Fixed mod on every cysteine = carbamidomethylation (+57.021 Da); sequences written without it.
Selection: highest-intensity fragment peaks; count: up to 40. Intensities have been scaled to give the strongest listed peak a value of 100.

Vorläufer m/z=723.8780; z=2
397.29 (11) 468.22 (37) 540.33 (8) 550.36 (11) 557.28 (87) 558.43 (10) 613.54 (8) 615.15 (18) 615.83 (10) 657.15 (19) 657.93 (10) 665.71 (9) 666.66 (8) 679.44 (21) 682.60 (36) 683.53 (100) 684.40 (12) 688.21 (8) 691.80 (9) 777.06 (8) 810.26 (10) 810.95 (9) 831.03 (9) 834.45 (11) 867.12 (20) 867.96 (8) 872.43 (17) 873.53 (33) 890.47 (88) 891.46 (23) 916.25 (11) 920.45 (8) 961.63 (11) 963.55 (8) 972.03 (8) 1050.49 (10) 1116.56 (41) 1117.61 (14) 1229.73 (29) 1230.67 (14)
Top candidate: LIAVSENYPELQA
Estimated confidence: high, 99%
Molecular formula: C65H103N15O22; Mass error: +0.9 ppm; Bond coverage: 6 of 12; Protein match: LemA family protein (mhp347, Q600V7); Protein positions: 132-144; Neutral mass: 1445.741 Da; Peptide ends: one end was not made by the enzyme
Annotation:
397.29 (11) [b4] 468.22 (37) [unassigned] 540.33 (8) [y5-17] 550.36 (11) [unassigned] 557.28 (87) [y5] 558.43 (10) [y5 13C] 613.54 (8) [b6] 615.15 (18) [unassigned] 615.83 (10) [unassigned] 657.15 (19) [unassigned] 657.93 (10) [unassigned] 665.71 (9) [unassigned] 666.66 (8) [unassigned] 679.44 (21) [unassigned] 682.60 (36) [unassigned] 683.53 (100) [unassigned] 684.40 (12) [unassigned] 688.21 (8) [unassigned] 691.80 (9) [unassigned] 777.06 (8) [unassigned] 810.26 (10) [unassigned] 810.95 (9) [unassigned] 831.03 (9) [unassigned] 834.45 (11) [y7] 867.12 (20) [unassigned] 867.96 (8) [unassigned] 872.43 (17) [b8-18] 873.53 (33) [unassigned] 890.47 (88) [b8] 891.46 (23) [b8 13C] 916.25 (11) [unassigned] 920.45 (8) [unassigned] 961.63 (11) [unassigned] 963.55 (8) [y8] 972.03 (8) [unassigned] 1050.49 (10) [y9] 1116.56 (41) [b10] 1117.61 (14) [b10 13C] 1229.73 (29) [b11] 1230.67 (14) [b11 13C]

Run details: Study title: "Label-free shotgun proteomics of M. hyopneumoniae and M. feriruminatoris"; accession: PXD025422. Species in the dataset: Mesomycoplasma hyopneumoniae 232 and Mycoplasma feriruminatoris. Washed cell pellets lysed in urea or SDS (FASP) buffer, reduced, alkylated, digested with Lys-C then trypsin, C18 desalted; nanoLC C18 120 min gradient on LTQ-Orbitrap Velos Pro, positive DDA top-20 CID. Sample conditions: strain: 232; material: cells; medium: Hayflick medium without glucose with 0.5% sodium pyruvate; time: 48 h growth. Enzymatic digestion was performed using trypsin. The spectra come from LTQ Orbitrap Velos, and fragmentation was by CID. Expect fragment mass errors of up to 0.5 m/z.